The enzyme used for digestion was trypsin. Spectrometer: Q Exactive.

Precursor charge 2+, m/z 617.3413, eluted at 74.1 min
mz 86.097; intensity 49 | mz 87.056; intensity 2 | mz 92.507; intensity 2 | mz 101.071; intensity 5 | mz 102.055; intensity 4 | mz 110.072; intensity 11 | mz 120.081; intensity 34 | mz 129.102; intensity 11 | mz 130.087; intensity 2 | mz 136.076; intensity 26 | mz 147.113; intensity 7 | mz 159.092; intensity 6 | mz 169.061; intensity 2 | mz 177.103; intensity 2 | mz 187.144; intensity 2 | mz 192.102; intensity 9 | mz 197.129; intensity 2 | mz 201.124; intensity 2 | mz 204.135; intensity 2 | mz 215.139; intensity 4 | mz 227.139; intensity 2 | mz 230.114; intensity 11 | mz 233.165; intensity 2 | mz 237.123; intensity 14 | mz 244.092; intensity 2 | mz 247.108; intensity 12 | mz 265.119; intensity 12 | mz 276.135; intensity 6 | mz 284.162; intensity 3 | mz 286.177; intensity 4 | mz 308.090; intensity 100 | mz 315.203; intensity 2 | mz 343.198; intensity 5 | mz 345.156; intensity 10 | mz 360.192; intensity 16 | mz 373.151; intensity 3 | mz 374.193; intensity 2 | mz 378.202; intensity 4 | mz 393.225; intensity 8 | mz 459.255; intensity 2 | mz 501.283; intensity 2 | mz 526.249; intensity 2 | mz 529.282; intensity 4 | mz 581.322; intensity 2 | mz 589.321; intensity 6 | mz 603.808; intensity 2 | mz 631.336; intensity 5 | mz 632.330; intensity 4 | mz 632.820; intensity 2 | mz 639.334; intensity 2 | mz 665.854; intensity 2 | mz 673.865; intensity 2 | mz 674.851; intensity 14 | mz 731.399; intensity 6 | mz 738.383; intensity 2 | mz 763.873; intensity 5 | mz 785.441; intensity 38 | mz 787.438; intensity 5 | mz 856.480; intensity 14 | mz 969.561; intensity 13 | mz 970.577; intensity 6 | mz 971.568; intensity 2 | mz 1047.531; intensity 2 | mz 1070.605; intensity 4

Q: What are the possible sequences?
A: YTLAPVAEELK
Assignment confidence: 0.99
Could also be: -

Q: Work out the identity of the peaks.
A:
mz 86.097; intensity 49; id immonium L/I | mz 87.056; intensity 2; id ? | mz 92.507; intensity 2; id ? | mz 101.071; intensity 5; id ? | mz 102.055; intensity 4; id immonium E | mz 110.072; intensity 11; id ? | mz 120.081; intensity 34; id ? | mz 129.102; intensity 11; id y(1)-H2O | mz 130.087; intensity 2; id y(1)-NH3 | mz 136.076; intensity 26; id immonium Y | mz 147.113; intensity 7; id y(1) | mz 159.092; intensity 6; id ? | mz 169.061; intensity 2; id ? | mz 177.103; intensity 2; id ? | mz 187.144; intensity 2; id int(TL-CO) | mz 192.102; intensity 9; id ? | mz 197.129; intensity 2; id int(PV) | mz 201.124; intensity 2; id ? | mz 204.135; intensity 2; id ? | mz 215.139; intensity 4; id int(TL) | mz 227.139; intensity 2; id ? | mz 230.114; intensity 11; id ? | mz 233.165; intensity 2; id ? | mz 237.123; intensity 14; id a(2) | mz 244.092; intensity 2; id ? | mz 247.108; intensity 12; id b(2)-H2O | mz 265.119; intensity 12; id b(2) | mz 276.135; intensity 6; id ? | mz 284.162; intensity 3; id ? | mz 286.177; intensity 4; id int(TLA) | mz 308.090; intensity 100; id ? | mz 315.203; intensity 2; id ? | mz 343.198; intensity 5; id ? | mz 345.156; intensity 10; id ? | mz 360.192; intensity 16; id b(3)-H2O | mz 373.151; intensity 3; id ? | mz 374.193; intensity 2; id ? | mz 378.202; intensity 4; id b(3) | mz 393.225; intensity 8; id y(7)²⁺ | mz 459.255; intensity 2; id ? | mz 501.283; intensity 2; id ? | mz 526.249; intensity 2; id int(PVAEE) | mz 529.282; intensity 4; id ? | mz 581.322; intensity 2; id ? | mz 589.321; intensity 6; id y(5) | mz 603.808; intensity 2; id ? | mz 631.336; intensity 5; id ? | mz 632.330; intensity 4; id ? | mz 632.820; intensity 2; id ? | mz 639.334; intensity 2; id int(PVAEEL) | mz 665.854; intensity 2; id ? | mz 673.865; intensity 2; id ? | mz 674.851; intensity 14; id ? | mz 731.399; intensity 6; id ? | mz 738.383; intensity 2; id ? | mz 763.873; intensity 5; id ? | mz 785.441; intensity 38; id y(7) | mz 787.438; intensity 5; id ? | mz 856.480; intensity 14; id y(8) | mz 969.561; intensity 13; id y(9) | mz 970.577; intensity 6; id ? | mz 971.568; intensity 2; id ? | mz 1047.531; intensity 2; id ? | mz 1070.605; intensity 4; id y(10)

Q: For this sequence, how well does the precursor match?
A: Compared with the calculated m/z (617.3399), the error amounts to +2.3 ppm.

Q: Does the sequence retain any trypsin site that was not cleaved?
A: There are none.

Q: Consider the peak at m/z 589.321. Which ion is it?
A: Peak at m/z 589.321, assigned y(5): the last 5 residues (AEELK), charge 1+.

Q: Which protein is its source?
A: Phosphoglycerate kinase (IscW_ISCW015616, B7P585, Ixodes scapularis), residues 74 to 84.